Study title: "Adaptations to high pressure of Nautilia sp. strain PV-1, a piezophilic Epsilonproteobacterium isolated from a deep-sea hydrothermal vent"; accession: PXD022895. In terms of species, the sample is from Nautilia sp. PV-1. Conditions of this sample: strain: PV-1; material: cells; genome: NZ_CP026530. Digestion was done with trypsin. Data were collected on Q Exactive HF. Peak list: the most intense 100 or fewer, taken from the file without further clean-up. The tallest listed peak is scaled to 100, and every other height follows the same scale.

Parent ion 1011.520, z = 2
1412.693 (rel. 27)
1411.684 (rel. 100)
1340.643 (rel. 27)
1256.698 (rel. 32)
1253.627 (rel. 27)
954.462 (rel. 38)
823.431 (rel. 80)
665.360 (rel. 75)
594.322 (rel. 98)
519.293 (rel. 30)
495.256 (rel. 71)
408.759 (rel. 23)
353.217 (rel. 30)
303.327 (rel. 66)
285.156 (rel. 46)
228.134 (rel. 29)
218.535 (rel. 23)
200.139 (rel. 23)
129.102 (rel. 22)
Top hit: QVGLNVASDALMSASFIGNK
Confidence: fairly confident, 90%
Next best: -
Modifications: none | Elemental formula: C87H144N24O29S | Bonds covered: 8 of 19 | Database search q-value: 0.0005 | Order not fixed by the main ion series: Q1-V2, L4-V6, D9-L11, S13-A14, S15-K20
What each peak is: y1-H2O 129.102, a2 200.139, b2 228.134, b3 285.156, b5-NH3 495.256, b6-NH3 594.322, y6 665.360, y8 823.431, y9 954.462, y12 1253.627, y13 1340.643, y14 1411.684, y14 isotope 1412.693